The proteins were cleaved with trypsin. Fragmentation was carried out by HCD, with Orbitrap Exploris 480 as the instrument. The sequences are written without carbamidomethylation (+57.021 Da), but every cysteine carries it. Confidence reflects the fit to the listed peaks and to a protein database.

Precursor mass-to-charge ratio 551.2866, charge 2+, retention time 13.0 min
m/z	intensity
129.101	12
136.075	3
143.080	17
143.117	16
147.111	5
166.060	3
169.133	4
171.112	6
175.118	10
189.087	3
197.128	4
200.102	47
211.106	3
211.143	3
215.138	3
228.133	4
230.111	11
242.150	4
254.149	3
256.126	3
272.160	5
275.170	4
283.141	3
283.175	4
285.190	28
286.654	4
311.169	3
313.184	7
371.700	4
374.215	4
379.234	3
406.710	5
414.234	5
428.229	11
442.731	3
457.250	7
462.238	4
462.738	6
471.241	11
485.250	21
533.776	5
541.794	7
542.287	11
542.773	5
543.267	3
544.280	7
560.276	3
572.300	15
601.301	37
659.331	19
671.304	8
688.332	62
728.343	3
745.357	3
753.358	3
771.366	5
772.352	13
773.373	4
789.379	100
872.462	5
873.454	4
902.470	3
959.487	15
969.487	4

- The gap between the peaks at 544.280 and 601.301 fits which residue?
  A gap of 57.021 fits glycine (G), residue mass 57.021.

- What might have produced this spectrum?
  1. AAGLTSGSARPN: secure

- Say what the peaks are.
  143.080 is b2, 143.117 is GL-CO internal, 171.112 is GL internal, 189.087 is TS internal, 197.128 is LT-H2O internal, 200.102 is b3, 215.138 is LT internal, 230.111 is y2, 242.150 is AGL internal, 254.149 is GLT-H2O internal, 272.160 is GLT internal, 285.190 is a4, 313.184 is b4, 414.234 is b5, 442.731 is y9-H2O++, 457.250 is y4, 471.241 is y10-H2O++, 485.250 is b11++, 542.287 is prec-H2O++, 542.773 is prec-NH3++, 544.280 is y5, 601.301 is y6, 671.304 is y7-NH3, 688.332 is y7, 771.366 is y8-H2O, 772.352 is y8-NH3, 789.379 is y8, 872.462 is b10, 902.470 is y9, 959.487 is y10

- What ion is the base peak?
  m/z 789.379 is labelled y8, which refers to the last 8 residues (TSGSARPN), charge 1+.

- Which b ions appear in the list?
  b2, b3, b4, b5, b10 and b11.

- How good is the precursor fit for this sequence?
  theoretical_mz=551.2860; error=+1.1 ppm.